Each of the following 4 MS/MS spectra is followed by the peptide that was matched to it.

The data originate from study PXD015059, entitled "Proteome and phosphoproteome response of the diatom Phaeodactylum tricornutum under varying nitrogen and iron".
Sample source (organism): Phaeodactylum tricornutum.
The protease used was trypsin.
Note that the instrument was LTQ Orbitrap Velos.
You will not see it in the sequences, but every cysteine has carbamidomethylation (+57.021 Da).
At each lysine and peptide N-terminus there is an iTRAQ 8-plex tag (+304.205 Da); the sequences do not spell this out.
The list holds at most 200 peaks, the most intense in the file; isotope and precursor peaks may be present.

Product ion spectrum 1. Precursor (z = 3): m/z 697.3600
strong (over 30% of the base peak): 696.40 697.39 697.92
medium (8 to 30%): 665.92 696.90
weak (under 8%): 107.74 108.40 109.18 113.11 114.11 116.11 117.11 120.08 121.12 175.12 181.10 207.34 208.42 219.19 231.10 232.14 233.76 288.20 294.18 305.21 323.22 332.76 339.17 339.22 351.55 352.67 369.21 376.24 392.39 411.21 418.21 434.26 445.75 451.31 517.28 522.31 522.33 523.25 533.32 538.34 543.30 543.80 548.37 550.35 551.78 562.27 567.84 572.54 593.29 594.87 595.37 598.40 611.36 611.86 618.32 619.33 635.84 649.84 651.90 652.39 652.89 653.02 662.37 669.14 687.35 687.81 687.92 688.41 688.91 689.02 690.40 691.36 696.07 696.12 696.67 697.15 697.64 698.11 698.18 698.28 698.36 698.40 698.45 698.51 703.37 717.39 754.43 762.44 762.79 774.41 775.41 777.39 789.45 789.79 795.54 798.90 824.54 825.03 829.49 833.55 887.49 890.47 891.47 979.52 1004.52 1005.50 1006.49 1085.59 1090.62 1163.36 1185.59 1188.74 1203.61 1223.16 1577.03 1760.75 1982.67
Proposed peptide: EVEDIDPTLGVTVADGR, probability 90%
Formula: C82[13C]7H148N23[15N]O33
Mass error: -12.6 ppm
Cleavages seen: 14 of 16
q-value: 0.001
From protein: 1-deoxy-D-xylulose-5-phosphate synthase (DXS, B7S452)
Fragment matches: reporter ion at 113.11 | reporter ion at 114.11 | reporter ion at 116.11 | reporter ion at 117.11 | reporter ion at 121.12 | y1 at 175.12 | y2 at 232.14 | tag ion at 305.21 | y4 at 418.21 | b1 at 434.26 | y5 at 517.28 | b2 at 533.32 | y11^2 at 543.30 | y11^2 isotope at 543.80 | y6 at 618.32 | b3 at 662.37 | parent-18^3 at 691.36 | y7 at 717.39 | y8 at 774.41 | y8 isotope at 775.41 | b4 at 777.39 | y9 at 887.49 | b5 at 890.47 | b5 isotope at 891.47 | b6 at 1005.50 | y11 at 1085.59 | b8-18 at 1185.59 | b8 at 1203.61

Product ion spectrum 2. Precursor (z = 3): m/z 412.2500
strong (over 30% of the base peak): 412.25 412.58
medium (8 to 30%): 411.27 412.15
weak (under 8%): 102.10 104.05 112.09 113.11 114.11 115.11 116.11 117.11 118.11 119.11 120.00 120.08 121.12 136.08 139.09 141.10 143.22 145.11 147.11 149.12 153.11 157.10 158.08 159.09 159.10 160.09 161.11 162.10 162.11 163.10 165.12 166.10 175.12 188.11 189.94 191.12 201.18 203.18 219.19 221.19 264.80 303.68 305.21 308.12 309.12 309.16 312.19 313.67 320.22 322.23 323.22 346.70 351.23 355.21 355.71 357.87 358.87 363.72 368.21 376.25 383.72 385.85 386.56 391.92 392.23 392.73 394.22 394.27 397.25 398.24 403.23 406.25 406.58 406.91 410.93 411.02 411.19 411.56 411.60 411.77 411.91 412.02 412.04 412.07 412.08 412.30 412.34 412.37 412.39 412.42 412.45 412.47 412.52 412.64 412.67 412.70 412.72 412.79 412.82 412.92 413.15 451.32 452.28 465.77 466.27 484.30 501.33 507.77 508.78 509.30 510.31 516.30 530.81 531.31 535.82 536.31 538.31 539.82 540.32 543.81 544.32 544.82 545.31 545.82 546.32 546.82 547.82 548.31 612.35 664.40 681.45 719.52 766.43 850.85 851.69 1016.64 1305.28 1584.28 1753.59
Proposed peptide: FGPQGIRR, probability 90%
Formula: C48[13C]7H91N18[15N]O13
Mass error: +2.6 ppm
Cleavages seen: 4 of 7
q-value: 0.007
From protein: Agmatinase (PTTT1_LOCUS35027, A0A8J9X984)
Fragment matches: R-17 immonium at 112.09 | reporter ion at 113.11 | reporter ion at 114.11 | reporter ion at 115.11 | reporter ion at 116.11 | reporter ion at 117.11 | reporter ion at 118.11 | reporter ion at 119.11 | reporter ion at 121.12 | y1 at 175.12 | tag ion at 305.21 | y6-17^2 at 355.21 | y6-17^2 isotope at 355.71 | y6^2 at 363.72 | y7-17^2 at 383.72 | y7^2 at 392.23 | parent-18^3 at 406.25 | parent-17^3 at 406.58 | parent-17^3 isotope at 406.91 | parent^3 at 412.25 | b1 at 452.28 | y4-17 at 484.30 | y4 at 501.33 | b2 at 509.30 | b2 isotope at 510.31 | b7^2 at 530.81 | b7^2 isotope at 531.31 | y5-17 at 612.35 | y7-17 at 766.43

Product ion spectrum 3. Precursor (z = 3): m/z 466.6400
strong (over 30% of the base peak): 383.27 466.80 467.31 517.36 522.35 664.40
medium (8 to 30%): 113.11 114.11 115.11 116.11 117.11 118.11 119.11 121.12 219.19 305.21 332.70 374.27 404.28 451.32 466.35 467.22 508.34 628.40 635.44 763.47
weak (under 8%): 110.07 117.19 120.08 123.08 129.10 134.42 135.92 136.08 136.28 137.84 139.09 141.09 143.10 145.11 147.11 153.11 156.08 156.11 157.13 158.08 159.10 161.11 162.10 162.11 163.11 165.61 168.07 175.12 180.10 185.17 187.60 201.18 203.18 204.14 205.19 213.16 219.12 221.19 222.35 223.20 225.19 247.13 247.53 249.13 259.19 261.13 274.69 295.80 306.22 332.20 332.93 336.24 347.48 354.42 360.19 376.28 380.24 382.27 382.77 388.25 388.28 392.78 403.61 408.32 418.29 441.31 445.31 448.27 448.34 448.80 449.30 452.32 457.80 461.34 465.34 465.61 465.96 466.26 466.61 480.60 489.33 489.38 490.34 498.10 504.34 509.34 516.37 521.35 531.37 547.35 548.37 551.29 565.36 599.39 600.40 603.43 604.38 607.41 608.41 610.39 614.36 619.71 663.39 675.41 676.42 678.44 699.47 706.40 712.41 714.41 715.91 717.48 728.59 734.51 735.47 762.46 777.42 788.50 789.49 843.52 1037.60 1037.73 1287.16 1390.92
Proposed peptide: VLM[Oxidation]VLAK, probability 99%
Formula: C50[13C]14H116N14[15N]2O15S
Mass error: +3.2 ppm
Cleavages seen: 6 of 6
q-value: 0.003
From protein: Bifunctional aspartokinase (PHATRDRAFT_22113, B7G5P2)
Fragment matches: reporter ion at 113.11 | reporter ion at 114.11 | reporter ion at 115.11 | reporter ion at 116.11 | reporter ion at 117.11 | reporter ion at 118.11 | reporter ion at 119.11 | reporter ion at 121.12 | tag ion at 305.21 | internal-LM[Oxidation]V at 360.19 | a1 at 376.28 | b1 at 404.28 | parent-64^3 at 445.31 | y1 at 451.32 | y1 isotope at 452.32 | y2-18 at 504.34 | b2 at 517.36 | y2 at 522.35 | b3-64 at 600.40 | y3 at 635.44 | b3 at 664.40 | b4-64 at 699.47 | y4-17 at 717.48 | y4 at 734.51 | a4 at 735.47 | b4 at 763.47

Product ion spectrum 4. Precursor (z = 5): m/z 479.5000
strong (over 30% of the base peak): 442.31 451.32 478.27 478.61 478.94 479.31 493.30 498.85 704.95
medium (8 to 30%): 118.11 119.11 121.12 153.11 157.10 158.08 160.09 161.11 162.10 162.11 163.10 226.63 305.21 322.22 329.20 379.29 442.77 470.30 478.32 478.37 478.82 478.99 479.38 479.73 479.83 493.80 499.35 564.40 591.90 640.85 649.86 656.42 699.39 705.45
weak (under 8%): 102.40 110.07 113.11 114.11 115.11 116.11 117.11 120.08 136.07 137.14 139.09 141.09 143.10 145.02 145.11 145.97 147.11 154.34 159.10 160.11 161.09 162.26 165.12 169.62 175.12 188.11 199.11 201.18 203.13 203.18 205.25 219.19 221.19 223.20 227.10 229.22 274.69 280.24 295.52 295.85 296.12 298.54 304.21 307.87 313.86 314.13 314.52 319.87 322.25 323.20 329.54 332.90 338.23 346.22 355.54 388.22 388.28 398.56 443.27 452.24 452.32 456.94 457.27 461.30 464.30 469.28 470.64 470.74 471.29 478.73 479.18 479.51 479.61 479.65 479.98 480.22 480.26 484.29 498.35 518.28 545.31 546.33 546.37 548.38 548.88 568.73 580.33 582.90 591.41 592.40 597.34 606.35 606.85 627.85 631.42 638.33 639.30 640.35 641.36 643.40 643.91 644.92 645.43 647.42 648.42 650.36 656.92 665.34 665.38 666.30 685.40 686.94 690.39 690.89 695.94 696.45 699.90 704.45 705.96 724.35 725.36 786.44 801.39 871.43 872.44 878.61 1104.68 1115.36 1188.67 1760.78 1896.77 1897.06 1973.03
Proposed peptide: M[Oxidation]KTPESVLKK, probability 99%
Formula: C79[13C]28H189N25[15N]4O28S
Mass error: -6.8 ppm
Cleavages seen: 8 of 9
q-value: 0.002
From protein: 60S ribosomal protein L7 (PTTT1_LOCUS23247, A0A8J9T5X0)
Fragment matches: reporter ion at 113.11 | reporter ion at 114.11 | reporter ion at 115.11 | reporter ion at 116.11 | reporter ion at 117.11 | reporter ion at 118.11 | reporter ion at 119.11 | reporter ion at 121.12 | internal-TP at 199.11 | internal-PE at 227.10 | internal-PES-18 at 296.12 | tag ion at 305.21 | internal-PES at 314.13 | y3^3 at 332.90 | y2^2 at 442.31 | b2^2 at 442.77 | b2^2 isotope at 443.27 | y1 at 451.32 | y1 isotope at 452.32 | y7^3 at 470.30 | y7^3 isotope at 470.64 | b3-18^2 at 484.29 | b3^2 at 493.30 | b3^2 isotope at 493.80 | y3^2 at 498.85 | y3^2 isotope at 499.35 | y4^2 at 548.38 | y4^2 isotope at 548.88 | y5-18^2 at 582.90 | y5^2 at 591.90 | y5^2 isotope at 592.40 | b5-18^2 at 597.34 | b5^2 at 606.35 | b5^2 isotope at 606.85 | b6-18^2 at 640.85 | b6-18^2 isotope at 641.36 | y6-18^2 at 647.42 | b6^2 at 649.86 | b6^2 isotope at 650.36 | y6^2 at 656.42 | y6^2 isotope at 656.92 | b7-18^2 at 690.39 | b7-18^2 isotope at 690.89 | y7-18^2 at 695.94 | b7^2 at 699.39 | b7^2 isotope at 699.90 | y7^2 at 704.95 | y7^2 isotope at 705.45